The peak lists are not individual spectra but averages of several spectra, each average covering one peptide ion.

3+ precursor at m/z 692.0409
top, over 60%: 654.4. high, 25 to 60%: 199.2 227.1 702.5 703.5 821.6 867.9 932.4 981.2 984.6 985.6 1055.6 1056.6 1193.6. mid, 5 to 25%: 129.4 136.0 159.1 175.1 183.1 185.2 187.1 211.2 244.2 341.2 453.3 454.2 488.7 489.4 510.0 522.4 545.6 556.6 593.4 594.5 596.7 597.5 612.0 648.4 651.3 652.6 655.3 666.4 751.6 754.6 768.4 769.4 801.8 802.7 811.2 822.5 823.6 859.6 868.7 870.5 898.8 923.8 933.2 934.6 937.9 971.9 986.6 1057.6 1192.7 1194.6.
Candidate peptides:
1. IPENLTNVHAYTKALFSR - very strong
Monoisotopic mass: 2073.1007 Da
Matched intensity: 42%
Bonds covered: 11 of 17
Explained peaks: 136.0 = Imm-Y, 175.1 = y1, 183.1 = a2, 211.2 = b2, 244.2 = y2-H2O, 510.0 = b9++, 522.4 = y4, 545.6 = b10++, 593.4 = y5, 597.5 = y10++, 651.3 = b6-NH3, 654.4 = y17+++, 754.6 = y13++, 811.2 = y14++, 867.9 = y15++, 932.4 = y16++, 981.2 = y17++, 985.6 = y8, 986.6 = y8 13C, 1056.6 = y9, 1057.6 = y9 13C, 1193.6 = y10, 1194.6 = y10 13C

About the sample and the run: Source organism: Zea mays. Fragmentation was carried out by HCD. Fragment masses are of low resolution, good to about 0.5 m/z.